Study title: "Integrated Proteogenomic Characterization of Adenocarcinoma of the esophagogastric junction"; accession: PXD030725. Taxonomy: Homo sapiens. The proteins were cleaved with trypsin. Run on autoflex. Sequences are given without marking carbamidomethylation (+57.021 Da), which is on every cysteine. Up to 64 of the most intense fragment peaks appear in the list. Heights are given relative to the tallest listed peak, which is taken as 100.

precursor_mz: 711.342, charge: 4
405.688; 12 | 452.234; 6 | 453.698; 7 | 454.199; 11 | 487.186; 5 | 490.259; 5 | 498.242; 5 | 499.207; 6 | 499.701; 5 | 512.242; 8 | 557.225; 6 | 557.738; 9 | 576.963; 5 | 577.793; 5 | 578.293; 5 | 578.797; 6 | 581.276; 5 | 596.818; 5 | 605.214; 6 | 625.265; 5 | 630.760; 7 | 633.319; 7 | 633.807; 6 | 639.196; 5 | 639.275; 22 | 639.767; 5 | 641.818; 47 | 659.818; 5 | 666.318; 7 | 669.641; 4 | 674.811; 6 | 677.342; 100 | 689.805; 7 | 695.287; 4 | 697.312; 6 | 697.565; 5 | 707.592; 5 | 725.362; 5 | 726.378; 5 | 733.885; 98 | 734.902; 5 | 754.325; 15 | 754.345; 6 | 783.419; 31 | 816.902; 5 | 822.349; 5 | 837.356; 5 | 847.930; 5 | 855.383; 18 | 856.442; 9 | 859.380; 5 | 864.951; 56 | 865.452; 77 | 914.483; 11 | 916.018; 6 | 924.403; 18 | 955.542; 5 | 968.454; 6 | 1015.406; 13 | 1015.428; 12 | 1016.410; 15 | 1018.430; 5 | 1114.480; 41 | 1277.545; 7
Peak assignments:
* 577.793 = y10^2
* 641.818 = y11^2 +Q
* 677.342 = y12^2 +A
* 733.885 = y13^2 +L
* 783.419 = y14^2 +V
* 864.951 = y15^2 +Y
* 576.963 = y15^3
* 914.483 = y16^2 +V
* 697.312 = b5
* 754.325 = b6 +G
* 855.383 = b7 +T
* 1015.406 = b8 +C
* 1114.480 = b9 +V
* 557.738 = b9^2
* 1277.545 = b10 +Y
* 639.275 = b10^2
* 633.319 = y11-17^2
* 725.362 = y13-17^2
* 856.442 = y15-17^2
* 499.207 = b8-18^2
* 499.701 = b8-17^2
* 630.760 = b10-17^2
* 578.293 = y10^2+i
* 578.797 = y10^2+2i
* 865.452 = y15^2+i
* 1016.410 = b8+i
Hits:
1. RFDFMGTCVYVLAQTCGTRPGLHR (good, 90%)
Formula: C123H192N38O34S3; Theoretical neutral mass: 2841.3625 Da; Intensity explained: 73%; Cleavages seen: 10 of 23; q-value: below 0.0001; Protein match: IgGFc-binding protein (FCGBP, Q9Y6R7); Observed mass: 2841.339 Da; Residues whose order the peaks leave open: R1-M5, T15-R24